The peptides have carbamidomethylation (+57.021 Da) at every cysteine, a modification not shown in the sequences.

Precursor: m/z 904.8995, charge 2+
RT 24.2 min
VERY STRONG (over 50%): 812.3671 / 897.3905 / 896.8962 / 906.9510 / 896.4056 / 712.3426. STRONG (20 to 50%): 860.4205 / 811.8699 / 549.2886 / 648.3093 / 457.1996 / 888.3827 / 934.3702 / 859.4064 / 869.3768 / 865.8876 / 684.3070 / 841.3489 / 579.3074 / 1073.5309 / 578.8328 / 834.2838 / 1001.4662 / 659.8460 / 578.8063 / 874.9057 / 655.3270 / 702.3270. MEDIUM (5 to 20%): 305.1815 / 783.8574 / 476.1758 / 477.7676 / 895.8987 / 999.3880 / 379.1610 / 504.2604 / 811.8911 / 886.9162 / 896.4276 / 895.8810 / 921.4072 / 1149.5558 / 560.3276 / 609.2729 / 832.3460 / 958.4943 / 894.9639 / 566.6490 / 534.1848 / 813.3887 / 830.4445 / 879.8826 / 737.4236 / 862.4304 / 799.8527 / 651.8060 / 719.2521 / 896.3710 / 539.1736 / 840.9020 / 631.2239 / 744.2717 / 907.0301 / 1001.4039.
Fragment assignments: 457.20 (int(ENNV)), 476.18 (b5-H2O), 549.29 (y5), 712.34 (y6), 719.25 (b7-H2O), 811.87 (y14^2), 834.28 (b8-NH3), 859.41 (y7), 869.38 (y15^2), 895.90 (prec-H2O^2), 896.41 (prec-NH3^2), 958.49 (y8)
First choice: ADGYSENNVFYGHHAK
Estimated confidence: high, 85%
Other possibilities: something unlisted [very low, 15%]
Mods: none; Elemental formula: C80H109N23O26; Calculated monoisotopic mass: 1807.7914 Da; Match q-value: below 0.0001; Protein match: WD repeat-containing protein 1 (WDR1, O75083); Protein positions: 519-534; Species: Homo sapiens; Specificity: one end was not made by the enzyme

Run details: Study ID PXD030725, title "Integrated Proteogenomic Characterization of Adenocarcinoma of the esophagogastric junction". Organism(s): Homo sapiens. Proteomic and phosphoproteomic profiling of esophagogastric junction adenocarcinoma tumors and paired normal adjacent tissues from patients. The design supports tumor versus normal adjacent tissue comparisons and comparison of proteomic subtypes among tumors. Proteolysis: trypsin. MS used: autoflex.